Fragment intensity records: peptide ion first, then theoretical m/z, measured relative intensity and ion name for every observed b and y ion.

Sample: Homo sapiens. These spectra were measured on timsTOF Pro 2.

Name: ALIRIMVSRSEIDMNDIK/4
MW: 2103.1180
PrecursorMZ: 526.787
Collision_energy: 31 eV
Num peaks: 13
260.197 69 y2
375.224 58 y3
454.314 78 b4
489.267 41 y4
564.340 61 b10^2
610.801 66 y10^2
620.307 30 y5
628.861 100 b11^2
698.438 51 b6
735.334 64 y6
742.916 67 b13^2
922.971 55 b16^2
1256.714 44 b11

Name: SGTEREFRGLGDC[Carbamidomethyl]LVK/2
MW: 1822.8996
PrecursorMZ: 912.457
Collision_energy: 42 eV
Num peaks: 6
519.296 28 y4
660.295 56 b6
807.363 53 b7
1020.486 9 b9
1293.662 98 y11
1305.618 100 b12

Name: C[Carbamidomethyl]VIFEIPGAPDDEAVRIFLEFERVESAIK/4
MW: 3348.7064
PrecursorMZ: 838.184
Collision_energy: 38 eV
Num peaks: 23
260.106 67 b2
260.197 21 y2
373.190 42 b3
418.266 47 y4
520.259 78 b4
539.798 92 y9^2
604.320 55 y10^2
649.301 100 b5
734.396 71 y12^2
762.385 93 b6
802.478 88 y7
868.988 33 y14^2
987.497 85 b9
1015.506 39 b18^2
1018.562 58 y17^2
1076.076 70 y18^2
1078.589 13 y9
1136.570 55 b20^2
1182.116 50 y20^2
1217.634 62 y21^2
1246.145 41 y22^2
1294.671 73 y23^2
1351.213 41 y24^2

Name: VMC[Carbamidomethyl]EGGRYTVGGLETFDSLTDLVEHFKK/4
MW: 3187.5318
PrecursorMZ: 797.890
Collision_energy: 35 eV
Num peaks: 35
231.116 47 b2
391.147 45 b3
422.276 47 y3
527.726 100 b9^2
559.335 11 y4
577.260 67 b10^2
605.771 77 b11^2
615.348 60 y10^2
634.282 52 b12^2
658.864 65 y11^2
688.378 40 y5
690.824 56 b13^2
755.345 50 b14^2
787.446 69 y6
789.912 70 y13^2
790.333 52 b7
805.869 71 b15^2
840.436 43 y14^2
900.530 34 y7
904.957 55 y15^2
953.397 30 b8
961.499 77 y16^2
980.432 40 b18^2
990.010 66 y17^2
1015.557 79 y8
1018.520 98 y18^2
1054.444 44 b9
1068.055 51 y19^2
1116.605 45 y9
1153.513 29 b10
1210.534 7 b11
1267.556 29 b12
1316.721 16 y11
1380.640 29 b13
1431.748 32 y12

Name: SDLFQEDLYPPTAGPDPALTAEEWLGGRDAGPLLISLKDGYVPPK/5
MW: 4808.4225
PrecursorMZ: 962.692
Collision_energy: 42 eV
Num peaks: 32
244.166 41 y2
316.150 57 b3
341.218 66 y3
463.219 41 b4
552.308 44 y10^2
591.277 58 b5
660.372 26 y6
665.392 20 y12^2
720.320 35 b6
770.461 29 y14^2
775.398 31 y7
835.347 100 b7
903.493 37 y8
948.431 86 b8
1016.578 18 y9
1027.076 29 y20^2
1103.609 19 y10
1111.494 48 b9
1176.657 26 y22^2
1208.547 16 b10
1216.694 20 y11
1241.179 44 y23^2
1305.600 12 b11
1329.778 8 y12
1341.219 6 y25^2
1391.742 42 y26^2
1406.647 17 b12
1448.284 16 y27^2
1477.685 34 b13
1532.329 12 y29^2
1534.706 11 b14
1589.843 26 y30^2

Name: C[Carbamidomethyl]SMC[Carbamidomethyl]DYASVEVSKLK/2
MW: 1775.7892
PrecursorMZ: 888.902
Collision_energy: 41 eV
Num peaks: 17
248.070 37 b2
379.110 23 b3
388.292 100 y3
475.324 52 y4
654.168 49 b5
703.435 96 y6
802.503 57 y7
817.231 49 b6
888.268 45 b7
889.535 39 y8
960.572 54 y9
975.300 16 b8
1123.636 48 y10
1238.663 21 y11
1302.480 42 b11
1398.693 36 y12
1529.734 54 y13

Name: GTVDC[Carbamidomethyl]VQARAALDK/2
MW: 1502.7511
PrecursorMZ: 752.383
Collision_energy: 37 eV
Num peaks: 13
262.140 100 y2
375.224 67 y3
446.261 64 y4
533.202 71 b5
673.399 88 y6
744.436 62 y7
872.495 76 y8
971.563 57 y9
1058.505 88 b10
1131.594 59 y10
1242.626 24 b12
1246.621 69 y11
1357.653 41 b13